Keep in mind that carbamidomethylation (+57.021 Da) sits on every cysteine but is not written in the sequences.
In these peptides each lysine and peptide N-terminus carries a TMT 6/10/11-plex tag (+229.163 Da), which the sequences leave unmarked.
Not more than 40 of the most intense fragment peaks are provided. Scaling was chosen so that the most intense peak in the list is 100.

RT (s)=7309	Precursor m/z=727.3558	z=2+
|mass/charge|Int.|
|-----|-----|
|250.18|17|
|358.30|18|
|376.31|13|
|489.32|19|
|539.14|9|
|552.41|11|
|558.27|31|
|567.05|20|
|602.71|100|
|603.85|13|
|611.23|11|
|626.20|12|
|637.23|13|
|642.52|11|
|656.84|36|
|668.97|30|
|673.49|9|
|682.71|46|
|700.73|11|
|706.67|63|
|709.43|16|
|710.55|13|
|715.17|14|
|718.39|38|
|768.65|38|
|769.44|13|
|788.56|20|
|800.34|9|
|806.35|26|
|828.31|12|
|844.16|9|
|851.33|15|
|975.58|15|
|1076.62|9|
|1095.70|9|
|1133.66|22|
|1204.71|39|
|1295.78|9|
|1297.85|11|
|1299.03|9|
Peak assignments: 250.18 is y2, 358.30 is b1, 558.27 is a3, 626.20 is y6, 718.39 is precursor-H2O++, 975.58 is b6, 1133.66 is b8, 1204.71 is b9
Proposed peptide: QPMLEFSAACA (prob. 0.98)
Mods: only the fixed ones
Molecular formula: C60[13C]4H101N14[15N]O19S2
Intensity explained: 23%
Bonds covered: 5 of 10
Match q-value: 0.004
Protein match: Pyruvate:ferredoxin oxidoreductase (PAPYR_12211, A0ABQ8U3W5)
Location: 1527-1537
Neutral mass: 1452.697 Da
Specificity: one end was not made by the enzyme

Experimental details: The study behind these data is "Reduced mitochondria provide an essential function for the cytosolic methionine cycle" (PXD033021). Material from Paratrimastix pyriformis was analysed. The sample: material: cells; tmt channels: differential centrifugation subcellular fractions (LOPIT). Proteins were proteolysed with trypsin. How were the spectra acquired? On Orbitrap Fusion, using CID. Low-resolution MS/MS; allow 0.5 m/z on fragment masses.